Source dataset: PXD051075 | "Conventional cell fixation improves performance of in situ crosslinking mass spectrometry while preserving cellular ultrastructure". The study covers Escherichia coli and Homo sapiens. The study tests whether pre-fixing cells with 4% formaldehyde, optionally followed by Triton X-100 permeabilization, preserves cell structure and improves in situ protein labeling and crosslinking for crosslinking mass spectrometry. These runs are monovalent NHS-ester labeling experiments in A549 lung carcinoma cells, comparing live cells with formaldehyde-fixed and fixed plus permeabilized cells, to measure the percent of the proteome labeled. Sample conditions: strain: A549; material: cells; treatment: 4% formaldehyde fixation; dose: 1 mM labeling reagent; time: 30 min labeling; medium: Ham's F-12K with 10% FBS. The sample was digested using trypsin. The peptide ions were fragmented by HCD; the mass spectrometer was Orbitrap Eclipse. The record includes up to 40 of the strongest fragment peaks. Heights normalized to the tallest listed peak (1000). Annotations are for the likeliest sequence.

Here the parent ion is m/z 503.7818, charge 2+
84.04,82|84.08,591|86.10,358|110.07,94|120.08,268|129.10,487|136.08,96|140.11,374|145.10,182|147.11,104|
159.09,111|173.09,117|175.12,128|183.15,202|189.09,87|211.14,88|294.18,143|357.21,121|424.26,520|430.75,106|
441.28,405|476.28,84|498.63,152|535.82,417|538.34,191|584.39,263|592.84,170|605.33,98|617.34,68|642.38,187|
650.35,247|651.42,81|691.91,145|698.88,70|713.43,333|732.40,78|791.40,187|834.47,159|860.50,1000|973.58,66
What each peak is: y1 = 147.11, y2 = 294.18, y5 = 650.35, y6 = 834.47, b2 = 173.09, b3 = 357.21, y1-H2O = 129.10, a2 = 145.10, Imm-Q-NH3 = 84.04, Imm-K-NH3 = 84.08, Imm-L/I = 86.10, Imm-F = 120.08
Best hit: TAK[Propionyl]LQDFK
Estimated confidence: 0.60
Measured neutral mass: 1005.549 Da